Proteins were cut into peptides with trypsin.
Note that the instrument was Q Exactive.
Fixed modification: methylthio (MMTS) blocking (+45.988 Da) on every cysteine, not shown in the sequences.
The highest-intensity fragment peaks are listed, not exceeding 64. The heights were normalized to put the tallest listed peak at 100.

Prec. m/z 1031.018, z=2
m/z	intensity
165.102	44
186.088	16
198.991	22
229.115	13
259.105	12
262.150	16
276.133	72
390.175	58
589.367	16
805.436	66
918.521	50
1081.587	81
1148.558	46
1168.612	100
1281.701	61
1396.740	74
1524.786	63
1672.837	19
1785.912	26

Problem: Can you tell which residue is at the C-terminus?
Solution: The residue is arginine (R).

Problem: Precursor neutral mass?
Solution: 2060.021 Da [(m/z − 1.00728) × 2].

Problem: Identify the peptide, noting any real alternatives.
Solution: FQNFQDLSYLSETLISR
Certainty: secure

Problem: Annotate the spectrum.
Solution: 229.115 is DL internal | 259.105 is b2-NH3+ | 262.150 is y2+ | 276.133 is b2+ | 390.175 is b3+ | 589.367 is y5+ | 805.436 is y7+ | 918.521 is y8+ | 1081.587 is y9+ | 1168.612 is y10+ | 1281.701 is y11+ | 1396.740 is y12+ | 1524.786 is y13+ | 1785.912 is y15+

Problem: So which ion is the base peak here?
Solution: The annotation at m/z 1168.612 is y10+, which stands for the last 10 residues (SYLSETLISR), charge 1+.